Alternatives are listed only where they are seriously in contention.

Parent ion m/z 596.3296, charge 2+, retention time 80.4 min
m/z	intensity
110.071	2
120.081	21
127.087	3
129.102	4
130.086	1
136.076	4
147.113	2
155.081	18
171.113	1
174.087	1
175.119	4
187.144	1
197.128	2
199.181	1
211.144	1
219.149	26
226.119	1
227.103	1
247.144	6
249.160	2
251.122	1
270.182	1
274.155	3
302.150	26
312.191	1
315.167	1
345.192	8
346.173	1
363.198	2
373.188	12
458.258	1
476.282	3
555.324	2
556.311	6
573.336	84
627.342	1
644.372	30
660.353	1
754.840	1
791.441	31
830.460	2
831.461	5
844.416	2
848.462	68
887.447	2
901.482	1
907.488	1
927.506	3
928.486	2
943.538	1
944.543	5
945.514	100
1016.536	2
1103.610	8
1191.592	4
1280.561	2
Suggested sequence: FVPGFAPLTSR (confidence 0.99)
PTMs: none; Error: -0.1 ppm; Share of listed intensity explained: 86%; Protein match: Tubulin beta chain (g.28965, A0A1B6FQ04); Position in protein: 266-276; Peptide ends: one end was not made by the enzyme; Order taken from the database: F1-V2, T9-S10
Assignments: 120.081: imm. F | 127.087: PG-CO internal | 155.081: PG internal | 175.119: y1 | 197.128: VP internal | 211.144: PL internal | 219.149: a2 | 247.144: b2 | 302.150: PGF internal | 312.191: PLT internal | 346.173: y3-NH3 | 363.198: y3 | 373.188: PGFA internal | 476.282: y4 | 555.324: y5-H2O | 556.311: y5-NH3 | 573.336: y5 | 627.342: y6-NH3 | 644.372: y6 | 791.441: y7 | 830.460: y8-H2O | 848.462: y8 | 927.506: y9-H2O | 928.486: y9-NH3 | 945.514: y9

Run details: Sample conditions: organism: Cuerna striata; material: spermatostyles (pooled from several males); extract: SDS-PAGE gel slice, in-gel tryptic digest; fraction: gel slice 2. The sample was digested using trypsin. Tandem mass spectra were obtained on Orbitrap Fusion Lumos.